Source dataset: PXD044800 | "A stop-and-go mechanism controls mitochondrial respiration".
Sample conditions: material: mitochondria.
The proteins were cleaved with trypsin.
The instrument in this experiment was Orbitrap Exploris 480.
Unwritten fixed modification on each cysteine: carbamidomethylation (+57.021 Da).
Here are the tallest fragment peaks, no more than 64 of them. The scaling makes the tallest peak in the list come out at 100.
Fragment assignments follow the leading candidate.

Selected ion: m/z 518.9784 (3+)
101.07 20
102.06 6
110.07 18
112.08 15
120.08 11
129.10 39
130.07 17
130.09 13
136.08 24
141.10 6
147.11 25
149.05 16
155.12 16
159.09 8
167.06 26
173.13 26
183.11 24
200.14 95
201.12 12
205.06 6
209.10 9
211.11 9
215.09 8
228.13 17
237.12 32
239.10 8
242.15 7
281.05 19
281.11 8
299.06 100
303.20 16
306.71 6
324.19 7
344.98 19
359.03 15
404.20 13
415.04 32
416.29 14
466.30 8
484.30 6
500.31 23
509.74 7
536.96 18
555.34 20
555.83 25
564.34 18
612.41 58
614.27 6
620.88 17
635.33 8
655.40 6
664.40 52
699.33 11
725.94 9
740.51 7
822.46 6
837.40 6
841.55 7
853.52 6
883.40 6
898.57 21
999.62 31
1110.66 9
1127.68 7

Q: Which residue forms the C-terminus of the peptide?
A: That is lysine (K).

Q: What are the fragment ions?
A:
- y1, 147.11
- y2, 303.20
- y3, 416.29
- y5, 612.41
- y5 2+, 306.71
- y6, 740.51
- y7, 841.55
- y8, 898.57
- y9, 999.62
- y9 2+, 500.31
- y10, 1127.68
- y10 2+, 564.34
- y11 2+, 620.88
- y12 2+, 664.40
- b2, 228.13
- y1-H2O, 129.10
- y1-NH3, 130.09
- y10-NH3, 1110.66
- y10-H2O 2+, 555.34
- y10-NH3 2+, 555.83
- y12-H2O 2+, 655.40
- b2-NH3, 211.11
- a2, 200.14
- internal LS-CO, 173.13
- internal LS-H2O, 183.11
- internal LS, 201.12
- internal LQ, 242.15
- internal PVLK(+27.99), 466.30
- imm(Q), 101.07

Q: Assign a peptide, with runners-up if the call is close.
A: NLSLQTGTKPVLK(+27.99)K (prob. 90%)

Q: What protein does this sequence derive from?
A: Cytochrome b-c1 complex subunit 1, mitochondrial (COR1, P07256), residues 227 to 240.

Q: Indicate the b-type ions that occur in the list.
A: b2.

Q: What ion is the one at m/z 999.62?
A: Peak at m/z 999.62, assigned y9: the last 9 residues (TGTKPVLKK), charge 1+.